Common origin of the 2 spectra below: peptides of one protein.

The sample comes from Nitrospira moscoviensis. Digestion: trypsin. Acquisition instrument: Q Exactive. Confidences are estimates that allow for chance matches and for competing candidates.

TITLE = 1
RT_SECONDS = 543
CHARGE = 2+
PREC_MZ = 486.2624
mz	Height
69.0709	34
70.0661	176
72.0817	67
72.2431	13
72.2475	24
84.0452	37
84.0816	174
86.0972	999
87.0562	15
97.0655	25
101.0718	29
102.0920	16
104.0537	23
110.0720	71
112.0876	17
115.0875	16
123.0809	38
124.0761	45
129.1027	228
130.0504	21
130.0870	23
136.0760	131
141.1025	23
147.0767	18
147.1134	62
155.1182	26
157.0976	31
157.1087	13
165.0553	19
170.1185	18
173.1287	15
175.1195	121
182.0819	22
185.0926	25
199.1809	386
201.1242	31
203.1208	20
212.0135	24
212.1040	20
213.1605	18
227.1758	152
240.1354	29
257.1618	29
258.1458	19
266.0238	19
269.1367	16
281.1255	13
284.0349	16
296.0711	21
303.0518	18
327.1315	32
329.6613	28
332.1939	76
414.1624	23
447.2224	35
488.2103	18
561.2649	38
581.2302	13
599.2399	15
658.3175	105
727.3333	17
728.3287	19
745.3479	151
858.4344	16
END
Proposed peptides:
1. ILSPNDGQK, very strong
Interpreted peaks: y1 = 147.1134 | y3 = 332.1939 | y4 = 447.2224 | y5 = 561.2649 | y6 = 658.3175 | y6++ = 329.6613 | y7 = 745.3479 | y8 = 858.4344 | b2 = 227.1758 | y1-H2O = 129.1027 | y1-NH3 = 130.0870 | y2-H2O = 257.1618 | y2-NH3 = 258.1458 | y7-H2O = 727.3333 | y7-NH3 = 728.3287 | a2 = 199.1809 | internal SP-CO = 157.0976 | internal LS-CO = 173.1287 | internal SP = 185.0926 | internal LS = 201.1242 | internal PN = 212.1040 | internal PND = 327.1315 | internal SPND = 414.1624 | Imm-P = 70.0661 | Imm-Q-NH3 = 84.0452 | Imm-K-NH3 = 84.0816 | Imm-L/I = 86.0972 | Imm-N = 87.0562 | Imm-Q = 101.0718

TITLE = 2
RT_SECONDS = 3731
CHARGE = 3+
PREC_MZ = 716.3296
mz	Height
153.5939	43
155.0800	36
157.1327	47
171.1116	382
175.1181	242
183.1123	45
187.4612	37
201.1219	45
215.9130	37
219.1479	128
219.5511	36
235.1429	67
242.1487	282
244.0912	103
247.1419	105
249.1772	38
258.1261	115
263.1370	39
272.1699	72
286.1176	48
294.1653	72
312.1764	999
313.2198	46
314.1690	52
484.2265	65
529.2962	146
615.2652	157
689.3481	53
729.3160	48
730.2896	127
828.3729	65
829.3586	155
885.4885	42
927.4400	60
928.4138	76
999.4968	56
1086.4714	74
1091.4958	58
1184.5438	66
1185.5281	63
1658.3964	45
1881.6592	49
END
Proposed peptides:
1. GIAVDQNDGSVYVVDMGN(deam)HR, very strong
Interpreted peaks: y1 = 175.1181 | y2 = 312.1764 | y4 = 484.2265 | y5 = 615.2652 | y6 = 730.2896 | y7 = 829.3586 | y9 = 1091.4958 | b2 = 171.1116 | b3 = 242.1487 | y2-H2O = 294.1653 | internal VY-CO = 235.1429 | internal DQ = 244.0912 | internal VY = 263.1370 | internal VVD = 314.1690

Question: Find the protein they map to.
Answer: Putative NHL repeat protein (NITMOv2_1342, A0A0K2G9Z7).

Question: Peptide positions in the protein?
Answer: ILSPNDGQK (623-631), GIAVDQNDGSVYVVDMGNHR (829-848).

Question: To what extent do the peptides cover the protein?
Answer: In residues: 29 of 989, or 3%.